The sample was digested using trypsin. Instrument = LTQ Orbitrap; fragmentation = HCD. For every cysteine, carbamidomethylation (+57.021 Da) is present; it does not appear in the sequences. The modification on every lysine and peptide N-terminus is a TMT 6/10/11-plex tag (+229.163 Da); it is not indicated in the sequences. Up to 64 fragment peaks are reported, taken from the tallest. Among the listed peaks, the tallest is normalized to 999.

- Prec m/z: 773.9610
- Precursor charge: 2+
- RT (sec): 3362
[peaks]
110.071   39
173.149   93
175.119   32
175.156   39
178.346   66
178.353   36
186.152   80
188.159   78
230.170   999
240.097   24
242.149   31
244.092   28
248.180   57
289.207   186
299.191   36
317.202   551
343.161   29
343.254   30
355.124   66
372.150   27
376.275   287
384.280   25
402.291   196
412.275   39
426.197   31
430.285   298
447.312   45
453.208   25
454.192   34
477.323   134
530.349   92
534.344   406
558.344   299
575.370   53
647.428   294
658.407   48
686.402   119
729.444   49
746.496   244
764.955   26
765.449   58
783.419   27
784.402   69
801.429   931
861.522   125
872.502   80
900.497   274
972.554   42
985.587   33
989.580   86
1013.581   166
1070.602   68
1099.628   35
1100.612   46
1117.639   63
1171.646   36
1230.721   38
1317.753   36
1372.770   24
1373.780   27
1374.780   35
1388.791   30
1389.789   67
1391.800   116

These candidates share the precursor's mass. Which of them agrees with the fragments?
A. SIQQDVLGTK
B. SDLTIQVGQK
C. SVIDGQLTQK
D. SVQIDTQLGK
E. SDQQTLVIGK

A fits best. b and y ions matched to peaks: 18 for A, 5 for B, 4 for C, 4 for D and 5 for E.

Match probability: 99%
Explained peaks:
intact tag: 230.170
b5: 801.429
b1: 317.202
y3: 534.344
b3: 558.344
b2: 430.285
y4: 647.428
y1: 376.275
b6: 900.497
y5: 746.496
a2: 402.291
a1: 289.207
b7: 1013.581
y2: 477.323
y6: 861.522
b4: 686.402
a3: 530.349
y7: 989.580
a6: 872.502
b5-NH3: 784.402
b8: 1070.602
y8: 1117.639
prec-NH3^2+: 765.449
a4: 658.407
y8-NH3: 1100.612
y7-NH3: 972.554
b2-H2O: 412.275
y9: 1230.721
b9: 1171.646
y8-H2O: 1099.628
a7: 985.587
internal IQ: 242.149
internal QDV: 343.161
internal QD: 244.092
b5-H2O: 783.419
internal QQD: 372.150
prec-H2O^2+: 764.955